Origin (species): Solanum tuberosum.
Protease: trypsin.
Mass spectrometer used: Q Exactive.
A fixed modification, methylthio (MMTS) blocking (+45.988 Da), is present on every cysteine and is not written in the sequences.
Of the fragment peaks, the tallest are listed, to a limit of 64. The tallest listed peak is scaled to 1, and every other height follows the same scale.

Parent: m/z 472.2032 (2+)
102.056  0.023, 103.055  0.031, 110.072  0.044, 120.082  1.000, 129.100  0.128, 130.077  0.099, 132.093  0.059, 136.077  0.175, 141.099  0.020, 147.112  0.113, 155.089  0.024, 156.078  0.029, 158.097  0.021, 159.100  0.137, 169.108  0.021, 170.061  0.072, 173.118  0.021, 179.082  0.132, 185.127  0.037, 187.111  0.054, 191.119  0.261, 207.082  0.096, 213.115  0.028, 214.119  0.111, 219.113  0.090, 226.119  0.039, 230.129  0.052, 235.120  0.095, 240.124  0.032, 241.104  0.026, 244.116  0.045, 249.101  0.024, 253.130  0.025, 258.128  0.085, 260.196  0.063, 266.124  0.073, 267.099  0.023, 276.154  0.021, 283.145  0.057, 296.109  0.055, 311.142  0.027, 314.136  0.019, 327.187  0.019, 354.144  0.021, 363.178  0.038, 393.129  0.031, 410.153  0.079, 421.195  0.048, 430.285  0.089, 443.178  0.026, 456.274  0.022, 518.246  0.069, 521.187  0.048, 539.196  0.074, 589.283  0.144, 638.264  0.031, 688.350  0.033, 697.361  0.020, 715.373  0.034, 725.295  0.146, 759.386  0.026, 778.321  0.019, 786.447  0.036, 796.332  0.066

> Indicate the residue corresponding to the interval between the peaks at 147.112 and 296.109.
Observed 148.997, residue mass 148.997, matched to cysteine (C) with methylthio (MMTS) blocking.

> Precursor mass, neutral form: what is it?
942.392 Da, which is the difference m/z − 1.00728 multiplied by 2.

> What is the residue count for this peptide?
The peptide is 8 residues long.

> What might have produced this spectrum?
FASVENCK
Reliability: 0.99

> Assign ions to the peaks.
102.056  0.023 immonium E, 103.055  0.031 ?, 110.072  0.044 ?, 120.082  1.000 immonium F, 129.100  0.128 ?, 130.077  0.099 ?, 132.093  0.059 ?, 136.077  0.175 ?, 141.099  0.020 ?, 147.112  0.113 y1, 155.089  0.024 ?, 156.078  0.029 ?, 158.097  0.021 ?, 159.100  0.137 ?, 169.108  0.021 ?, 170.061  0.072 ?, 173.118  0.021 ?, 179.082  0.132 ?, 185.127  0.037 ?, 187.111  0.054 ?, 191.119  0.261 a2, 207.082  0.096 ?, 213.115  0.028 ?, 214.119  0.111 ?, 219.113  0.090 b2, 226.119  0.039 ?, 230.129  0.052 ?, 235.120  0.095 ?, 240.124  0.032 ?, 241.104  0.026 ?, 244.116  0.045 ?, 249.101  0.024 ?, 253.130  0.025 ?, 258.128  0.085 ?, 260.196  0.063 ?, 266.124  0.073 ?, 267.099  0.023 ?, 276.154  0.021 ?, 283.145  0.057 ?, 296.109  0.055 y2, 311.142  0.027 ?, 314.136  0.019 ?, 327.187  0.019 ?, 354.144  0.021 y6-H2O^2, 363.178  0.038 ?, 393.129  0.031 y3-NH3, 410.153  0.079 y3, 421.195  0.048 ?, 430.285  0.089 ?, 443.178  0.026 ?, 456.274  0.022 ?, 518.246  0.069 ?, 521.187  0.048 y4-H2O, 539.196  0.074 y4, 589.283  0.144 ?, 638.264  0.031 y5, 688.350  0.033 ?, 697.361  0.020 ?, 715.373  0.034 ?, 725.295  0.146 y6, 759.386  0.026 ?, 778.321  0.019 y7-H2O, 786.447  0.036 ?, 796.332  0.066 y7

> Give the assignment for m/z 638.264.
The peak at m/z 638.264 is assigned to y5, which represents the last 5 residues (VENCK), charge 1+.